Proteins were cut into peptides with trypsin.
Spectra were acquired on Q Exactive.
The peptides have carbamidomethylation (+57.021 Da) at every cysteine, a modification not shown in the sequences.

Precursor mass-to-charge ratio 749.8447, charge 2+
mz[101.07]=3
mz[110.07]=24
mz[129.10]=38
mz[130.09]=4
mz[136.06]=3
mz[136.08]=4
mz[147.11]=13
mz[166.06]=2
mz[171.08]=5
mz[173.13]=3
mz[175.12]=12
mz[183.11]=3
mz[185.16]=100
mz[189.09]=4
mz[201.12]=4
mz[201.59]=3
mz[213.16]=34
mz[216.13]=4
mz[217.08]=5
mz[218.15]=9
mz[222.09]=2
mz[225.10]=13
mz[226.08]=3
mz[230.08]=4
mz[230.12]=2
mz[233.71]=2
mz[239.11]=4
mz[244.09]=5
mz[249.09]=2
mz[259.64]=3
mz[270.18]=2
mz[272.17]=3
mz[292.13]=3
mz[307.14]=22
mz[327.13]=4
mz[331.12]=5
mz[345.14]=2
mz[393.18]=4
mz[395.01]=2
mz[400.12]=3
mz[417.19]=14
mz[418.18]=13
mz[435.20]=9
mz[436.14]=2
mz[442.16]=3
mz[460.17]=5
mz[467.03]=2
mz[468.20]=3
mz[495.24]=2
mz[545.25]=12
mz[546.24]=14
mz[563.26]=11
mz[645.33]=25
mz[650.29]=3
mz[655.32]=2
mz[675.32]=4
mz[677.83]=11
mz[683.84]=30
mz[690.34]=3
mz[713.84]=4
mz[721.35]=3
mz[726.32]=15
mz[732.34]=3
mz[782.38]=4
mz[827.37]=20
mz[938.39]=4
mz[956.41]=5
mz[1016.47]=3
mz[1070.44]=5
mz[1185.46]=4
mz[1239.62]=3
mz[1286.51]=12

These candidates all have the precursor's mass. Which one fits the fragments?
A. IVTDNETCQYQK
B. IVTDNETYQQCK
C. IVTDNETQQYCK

Candidate B. Matching the b and y ions to the spectrum gives 7 for A, 10 for B and 8 for C.

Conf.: very strong, 99%
Assignments: 147.11 y1 | 307.14 y2 | 435.20 y3 | 563.26 y4 | 726.32 y5 | 827.37 y6 | 956.41 y7 | 1070.44 y8 | 1185.46 y9 | 1286.51 y10 | 213.16 b2 | 129.10 y1-H2O | 130.09 y1-NH3 | 417.19 y3-H2O | 418.18 y3-NH3 | 545.25 y4-H2O | 546.24 y4-NH3 | 938.39 y7-H2O | 185.16 a2 | 173.13 internal-VT-CO | 183.11 internal-VT-H2O | 189.09 internal-TD-CO | 201.12 internal-VT | 217.08 internal-TD | 226.08 internal-NE-H2O | 230.08 internal-DN | 244.09 internal-NE | 327.13 internal-NET-H2O | 331.12 internal-TDN | 345.14 internal-NET | 460.17 internal-TDNE | 101.07 Imm-Q | 136.08 Imm-Y